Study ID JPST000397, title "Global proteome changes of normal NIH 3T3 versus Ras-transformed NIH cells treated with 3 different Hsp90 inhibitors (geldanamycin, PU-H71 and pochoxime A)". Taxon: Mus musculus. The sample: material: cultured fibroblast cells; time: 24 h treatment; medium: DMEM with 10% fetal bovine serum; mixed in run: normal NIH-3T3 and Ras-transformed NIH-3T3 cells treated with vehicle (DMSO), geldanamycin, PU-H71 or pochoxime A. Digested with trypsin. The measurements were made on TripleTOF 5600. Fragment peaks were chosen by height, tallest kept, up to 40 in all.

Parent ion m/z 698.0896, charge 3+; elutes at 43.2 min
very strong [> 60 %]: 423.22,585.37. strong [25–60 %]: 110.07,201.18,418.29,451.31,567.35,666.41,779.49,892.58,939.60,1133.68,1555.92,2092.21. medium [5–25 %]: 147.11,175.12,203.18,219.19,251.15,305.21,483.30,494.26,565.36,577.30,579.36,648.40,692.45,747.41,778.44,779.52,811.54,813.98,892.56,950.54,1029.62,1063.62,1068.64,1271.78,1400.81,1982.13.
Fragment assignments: {"y1 +K(+304.21)": 451.31, "y2 +Q": 579.36, "y3 +I": 692.45, "y5 +EE": 950.54, "y6 +L": 1063.62, "b1 +(+304.21)-L": 418.29, "b2 +F": 565.36, "b3 +T": 666.41, "b4 +I": 779.49, "b5 +L": 892.58, "b6 +H": 1029.62, "b8 +LE": 1271.78, "b9 +E": 1400.81, "b3-18": 648.40, "imm(H)": 110.07, "intact tag": 305.21}
Leading candidate: (+304.21)-LFTILHLEEIQK(+304.21) (confidence 0.99)
Chemical formula: C84[13C]14H162N22[15N]2O25
Monoisotopic mass: 2091.2553 Da
Precursor mass error: -4.0 ppm
Matched intensity: 38%
Cleavages seen: 11 of 11
From protein: Calcium uniporter regulatory subunit MCUb, mitochondrial (Mcub, Q810S1)
Protein positions: 180-191
Neutral mass: 2091.247 Da
Order not shown by the fragments: none